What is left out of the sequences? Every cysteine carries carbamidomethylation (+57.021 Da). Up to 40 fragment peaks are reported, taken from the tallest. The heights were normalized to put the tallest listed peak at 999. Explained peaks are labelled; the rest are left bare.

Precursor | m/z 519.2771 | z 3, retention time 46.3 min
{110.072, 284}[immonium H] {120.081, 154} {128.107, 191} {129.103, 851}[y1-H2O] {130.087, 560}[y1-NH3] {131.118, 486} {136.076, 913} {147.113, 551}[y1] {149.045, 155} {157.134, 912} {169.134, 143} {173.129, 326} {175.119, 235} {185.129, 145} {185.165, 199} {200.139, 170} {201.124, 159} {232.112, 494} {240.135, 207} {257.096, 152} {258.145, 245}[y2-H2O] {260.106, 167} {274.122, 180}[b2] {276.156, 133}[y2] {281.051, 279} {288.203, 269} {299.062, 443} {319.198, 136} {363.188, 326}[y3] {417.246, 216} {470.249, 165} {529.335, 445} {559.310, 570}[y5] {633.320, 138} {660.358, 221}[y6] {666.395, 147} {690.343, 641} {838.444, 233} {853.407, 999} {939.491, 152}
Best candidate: LCVLH(ox)EKTPVSEK
Confidence: 65%
Neutral mass: 1554.809 Da

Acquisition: The sample under study is from Mus musculus. AT2 cells isolated, proteins extracted by MPLEx, reduced, alkylated, trypsin digested, C18 desalted; nanoLC (70 cm C18) on Q Exactive HF-X, data-dependent HCD, label-free. Sample conditions: strain: C57BL/6J; material: isolated lung alveolar type 2 cells; genotype: Sftpc I73T knock-in with Emc3 deletion in AT2 cells (I73T/CreERT;Emc3 flox/flox). Enzyme: trypsin. Fragmented using HCD.